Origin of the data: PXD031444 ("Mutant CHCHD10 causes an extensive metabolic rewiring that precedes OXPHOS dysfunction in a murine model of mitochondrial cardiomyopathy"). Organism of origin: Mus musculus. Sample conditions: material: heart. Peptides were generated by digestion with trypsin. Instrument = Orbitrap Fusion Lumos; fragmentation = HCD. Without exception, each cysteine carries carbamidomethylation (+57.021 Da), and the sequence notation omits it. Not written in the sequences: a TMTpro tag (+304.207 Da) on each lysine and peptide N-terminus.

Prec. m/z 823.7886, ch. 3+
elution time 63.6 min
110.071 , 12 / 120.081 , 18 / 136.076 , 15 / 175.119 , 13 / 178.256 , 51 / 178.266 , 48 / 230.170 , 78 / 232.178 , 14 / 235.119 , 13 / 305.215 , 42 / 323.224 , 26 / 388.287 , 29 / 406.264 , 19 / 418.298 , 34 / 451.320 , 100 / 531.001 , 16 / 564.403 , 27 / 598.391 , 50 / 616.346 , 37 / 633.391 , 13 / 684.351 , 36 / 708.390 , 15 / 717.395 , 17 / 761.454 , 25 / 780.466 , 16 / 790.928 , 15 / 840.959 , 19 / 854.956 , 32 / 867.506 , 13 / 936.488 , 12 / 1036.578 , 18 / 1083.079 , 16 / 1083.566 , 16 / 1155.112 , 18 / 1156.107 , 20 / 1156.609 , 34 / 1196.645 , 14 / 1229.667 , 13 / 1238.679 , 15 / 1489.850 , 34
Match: TYDKDTTFQYFK - 0.99
Elemental formula: C97[13C]21H176N18[15N]6O32 | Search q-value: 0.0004 | Source protein: Calcipressin-1 (Rcan1, Q9JHG6) | Location: 91-102 | Protein's organism: Mus musculus | Neutral mass: 2468.344 Da | Residues whose order the peaks leave open: Y2-D3, K4-D5
Peaks accounted for:
110.071 , 12 (?) / 120.081 , 18 (imm F) / 136.076 , 15 (imm Y) / 175.119 , 13 (?) / 178.256 , 51 (?) / 178.266 , 48 (?) / 230.170 , 78 (?) / 232.178 , 14 (?) / 235.119 , 13 (?) / 305.215 , 42 (intact tag) / 323.224 , 26 (?) / 388.287 , 29 (?) / 406.264 , 19 (b1) / 418.298 , 34 (?) / 451.320 , 100 (y1) / 531.001 , 16 (?) / 564.403 , 27 (?) / 598.391 , 50 (y2) / 616.346 , 37 (b5^2) / 633.391 , 13 (?) / 684.351 , 36 (b3) / 708.390 , 15 (b7-H2O^2) / 717.395 , 17 (b7^2) / 761.454 , 25 (y3) / 780.466 , 16 (?) / 790.928 , 15 (b8^2) / 840.959 , 19 (?) / 854.956 , 32 (b9^2) / 867.506 , 13 (?) / 936.488 , 12 (b10^2) / 1036.578 , 18 (y5) / 1083.079 , 16 (?) / 1083.566 , 16 (?) / 1155.112 , 18 (?) / 1156.107 , 20 (?) / 1156.609 , 34 (?) / 1196.645 , 14 (?) / 1229.667 , 13 (?) / 1238.679 , 15 (y7) / 1489.850 , 34 (?)
Looks chimeric with: ITNFSTDIK, charge 2, m/z 823.98; its peaks: y2 = 564.403; b3 = 633.391; b7 = 1083.566; b8 = 1196.645; y8 = 1229.667